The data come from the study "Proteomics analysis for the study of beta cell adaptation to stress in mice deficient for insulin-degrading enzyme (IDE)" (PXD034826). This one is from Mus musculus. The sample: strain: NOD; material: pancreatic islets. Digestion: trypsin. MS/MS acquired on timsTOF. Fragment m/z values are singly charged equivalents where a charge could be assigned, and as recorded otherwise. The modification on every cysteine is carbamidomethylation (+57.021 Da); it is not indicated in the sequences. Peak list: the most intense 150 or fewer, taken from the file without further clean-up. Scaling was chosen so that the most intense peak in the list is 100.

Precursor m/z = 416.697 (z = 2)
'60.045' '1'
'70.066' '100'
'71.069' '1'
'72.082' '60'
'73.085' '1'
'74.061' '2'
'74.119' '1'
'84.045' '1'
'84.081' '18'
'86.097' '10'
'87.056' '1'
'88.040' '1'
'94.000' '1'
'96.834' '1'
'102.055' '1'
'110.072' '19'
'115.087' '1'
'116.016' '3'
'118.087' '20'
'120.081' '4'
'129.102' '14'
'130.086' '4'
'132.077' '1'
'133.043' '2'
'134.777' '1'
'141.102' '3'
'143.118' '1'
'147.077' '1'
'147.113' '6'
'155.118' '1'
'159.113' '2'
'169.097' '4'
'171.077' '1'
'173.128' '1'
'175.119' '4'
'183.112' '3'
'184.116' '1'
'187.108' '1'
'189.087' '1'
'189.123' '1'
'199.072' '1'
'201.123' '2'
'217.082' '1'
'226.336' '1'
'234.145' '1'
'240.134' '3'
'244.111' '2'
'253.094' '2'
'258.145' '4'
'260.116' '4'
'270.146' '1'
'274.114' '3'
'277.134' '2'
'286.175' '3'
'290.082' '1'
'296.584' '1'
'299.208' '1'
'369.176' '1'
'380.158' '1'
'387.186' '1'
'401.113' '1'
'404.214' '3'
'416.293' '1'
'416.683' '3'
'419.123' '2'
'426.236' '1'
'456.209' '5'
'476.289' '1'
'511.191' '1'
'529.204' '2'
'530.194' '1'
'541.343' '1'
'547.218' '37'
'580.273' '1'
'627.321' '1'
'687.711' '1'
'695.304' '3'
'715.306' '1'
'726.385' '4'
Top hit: KEECPAV [90%]
Calculated mass: 831.3797 Da
Backbone bonds with an ion: 5 of 6
Protein match: Protein disulfide-isomerase (P4hb, P09103)
Protein positions: 311-317
Protein's organism: Mus musculus
Neutral mass: 831.379 Da
Residues whose order the peaks leave open: K1-E2
Assignments: imm(P) (70.066), imm(P) iso1 (71.069), imm(V) (72.082), imm(V) iso1 (73.085), imm(E-H2O) (84.045), imm(K-NH3) (84.081), imm(E) (102.055), y1 (118.087), imm(C(cam)) (133.043), int. PA-CO (141.102), int. PA (169.097), y2 (189.123), b2-H2O (240.134), b2 (258.145), b4++ (274.114), y3 (286.175), int. EC (290.082), b3-H2O (369.176), b3 (387.186), int. EEC-H2O (401.113), int. EEC (419.123), b4-H2O (529.204), b4-NH3 (530.194), b4 (547.218), b6 (715.306)